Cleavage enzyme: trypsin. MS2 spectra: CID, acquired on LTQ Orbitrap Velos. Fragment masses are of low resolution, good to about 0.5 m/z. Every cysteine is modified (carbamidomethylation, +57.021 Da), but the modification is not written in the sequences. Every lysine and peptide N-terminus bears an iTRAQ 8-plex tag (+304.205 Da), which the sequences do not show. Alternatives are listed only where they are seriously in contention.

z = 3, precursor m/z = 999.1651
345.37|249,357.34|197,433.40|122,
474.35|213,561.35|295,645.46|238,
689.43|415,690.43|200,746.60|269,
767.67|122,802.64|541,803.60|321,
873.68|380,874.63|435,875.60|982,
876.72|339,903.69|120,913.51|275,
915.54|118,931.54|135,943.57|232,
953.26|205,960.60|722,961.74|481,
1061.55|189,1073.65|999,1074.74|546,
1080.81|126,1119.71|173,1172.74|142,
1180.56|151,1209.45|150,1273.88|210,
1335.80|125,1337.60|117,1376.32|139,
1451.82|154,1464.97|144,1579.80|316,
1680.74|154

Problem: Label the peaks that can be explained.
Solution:
| m/z | ion |
|---|---|
| 345.37 | y3 |
| 474.35 | y4 |
| 561.35 | y5 |
| 689.43 | y6 |
| 802.64 | y7 |
| 873.68 | y8 |
| 960.60 | y9 |
| 1073.65 | y10 |
| 1172.74 | y11 |
| 1273.88 | y12 |
| 433.40 | b1 |
| 746.60 | b4 |
| 875.60 | b5 |
| 1119.71 | b7 |
| 1335.80 | b9 |
| 943.57 | y9-NH3 |
| 903.69 | b14-H2O 2+ |
| 953.26 | b15-H2O 2+ |
| 1209.45 | b20-H2O 2+ |
| 690.43 | y6 M+1 |
| 803.60 | y7 M+1 |
| 876.72 | b5 M+1 |
| 961.74 | y9 M+1 |
| 1074.74 | y10 M+1 |

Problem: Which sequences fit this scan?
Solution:
* QLAEEPM(+15.99)DTDQGSTVLSAIQSEVAR | 99%